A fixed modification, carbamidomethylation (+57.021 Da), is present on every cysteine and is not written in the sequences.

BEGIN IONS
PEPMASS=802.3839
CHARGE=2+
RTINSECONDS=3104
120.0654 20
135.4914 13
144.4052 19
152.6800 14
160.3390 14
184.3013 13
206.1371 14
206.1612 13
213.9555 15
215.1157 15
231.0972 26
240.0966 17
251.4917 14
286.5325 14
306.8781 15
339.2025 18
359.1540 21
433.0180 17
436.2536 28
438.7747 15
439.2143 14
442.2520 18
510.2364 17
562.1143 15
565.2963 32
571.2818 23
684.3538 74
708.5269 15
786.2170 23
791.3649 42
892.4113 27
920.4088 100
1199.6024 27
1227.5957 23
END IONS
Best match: VERADGYEPPIQET (prob. 0.90)
Modified residues: none | Molecular formula: C69H106N18O26 | Precursor mass error: +0.4 ppm | From protein: Small ribosomal subunit protein eS1 (RPS3A, A0A671TUS6) | Taxon: Sparus aurata | Residues whose order the peaks leave open: V1-D5, G6-Y7, P9-I11, Q12-E13
Matched peaks: y1 at 120.0654 | y6 at 684.3538 | b5 at 571.2818 | b7 at 791.3649 | b8 at 920.4088 | b11 at 1227.5957 | y2-H2O at 231.0972 | y3-H2O at 359.1540 | a8 at 892.4113 | a11 at 1199.6024 | internal PIQ at 339.2025 | internal PPIQ at 436.2536 | internal PPIQE at 565.2963

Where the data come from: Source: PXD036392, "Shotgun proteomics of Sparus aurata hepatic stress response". Source species: Sparus aurata. Sample details: material: liver; trial: hypoxia; time: 48 h. The proteins underwent trypsin digestion. Run on Q Exactive.